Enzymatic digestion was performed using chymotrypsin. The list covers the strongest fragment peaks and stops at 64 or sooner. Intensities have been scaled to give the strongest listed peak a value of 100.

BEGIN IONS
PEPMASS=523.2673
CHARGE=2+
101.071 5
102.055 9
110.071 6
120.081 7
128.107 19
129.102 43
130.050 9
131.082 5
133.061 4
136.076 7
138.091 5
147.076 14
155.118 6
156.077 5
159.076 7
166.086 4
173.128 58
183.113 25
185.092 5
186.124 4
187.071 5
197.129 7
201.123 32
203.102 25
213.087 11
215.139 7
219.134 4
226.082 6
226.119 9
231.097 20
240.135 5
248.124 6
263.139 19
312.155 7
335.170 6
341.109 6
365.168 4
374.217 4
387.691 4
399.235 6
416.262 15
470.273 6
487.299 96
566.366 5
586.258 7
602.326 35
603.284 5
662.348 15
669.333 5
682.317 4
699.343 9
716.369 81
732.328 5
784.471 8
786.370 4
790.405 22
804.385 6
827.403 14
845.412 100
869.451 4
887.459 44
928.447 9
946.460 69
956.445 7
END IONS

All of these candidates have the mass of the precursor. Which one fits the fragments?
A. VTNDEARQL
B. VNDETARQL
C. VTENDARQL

Answer: C (VTENDARQL).

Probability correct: 99%
Matched peaks: immonium Q at 101.07; immonium E at 102.06; internal DA-CO at 159.08; a2 at 173.13; b2-H2O at 183.11; internal DA at 187.07; b2 at 201.12; internal TE-CO at 203.10; internal TE-H2O at 213.09; internal TE at 231.10; b3-H2O at 312.16; y3-NH3 at 399.24; y3 at 416.26; y4-NH3 at 470.27; y4 at 487.30; y5 at 602.33; y6-NH3 at 699.34; y6 at 716.37; b7 at 786.37; y7-H2O at 827.40; y7 at 845.41; y8-H2O at 928.45; y8 at 946.46